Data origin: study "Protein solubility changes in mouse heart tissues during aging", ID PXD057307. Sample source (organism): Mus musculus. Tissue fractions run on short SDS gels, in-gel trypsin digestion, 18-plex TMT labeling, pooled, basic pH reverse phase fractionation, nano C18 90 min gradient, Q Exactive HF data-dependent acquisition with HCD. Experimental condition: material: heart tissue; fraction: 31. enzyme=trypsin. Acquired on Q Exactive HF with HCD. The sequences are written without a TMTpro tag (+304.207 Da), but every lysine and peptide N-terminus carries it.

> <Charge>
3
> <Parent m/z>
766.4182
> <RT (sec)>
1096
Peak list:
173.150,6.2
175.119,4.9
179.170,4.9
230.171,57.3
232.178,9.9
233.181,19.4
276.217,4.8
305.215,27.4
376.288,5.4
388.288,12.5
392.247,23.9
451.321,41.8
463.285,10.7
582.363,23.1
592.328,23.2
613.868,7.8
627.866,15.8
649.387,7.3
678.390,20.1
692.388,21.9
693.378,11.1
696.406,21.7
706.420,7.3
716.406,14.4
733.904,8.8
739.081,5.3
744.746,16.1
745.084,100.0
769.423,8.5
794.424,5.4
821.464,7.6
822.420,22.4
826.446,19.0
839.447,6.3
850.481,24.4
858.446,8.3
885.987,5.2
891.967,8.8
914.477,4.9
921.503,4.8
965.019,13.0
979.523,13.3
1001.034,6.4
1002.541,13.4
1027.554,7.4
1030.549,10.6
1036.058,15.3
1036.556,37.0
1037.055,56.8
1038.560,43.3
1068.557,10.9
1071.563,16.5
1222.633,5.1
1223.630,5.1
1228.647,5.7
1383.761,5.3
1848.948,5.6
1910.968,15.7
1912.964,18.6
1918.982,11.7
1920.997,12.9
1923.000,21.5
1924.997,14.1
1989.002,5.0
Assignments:
cleaved tag: 305.22
b1+: 392.25
y1+: 451.32
b2+: 463.29
y2+: 582.36
b3+: 592.33
b6++: 627.87
y3-H2O+: 678.39
b7++: 692.39
b4+: 693.38
y3+: 696.41
precursor-CH4SO+++: 745.08
y8-NH3++: 794.42
b5+: 822.42
y5-CH4SO+: 850.48
b10++: 858.45
y5+: 914.48
y6-CH4SO+: 979.52
b7+: 1383.76
Assignment: SAETEKEM[Oxidation]ANMK (near certain)
Modified residues: oxidation on M8; Calculated mass: 2296.2225 Da; Matched intensity: 41%; Bond coverage: 10 of 11; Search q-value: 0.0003; Neutral mass: 2296.233 Da; Residues the ladder does not order: M8-A9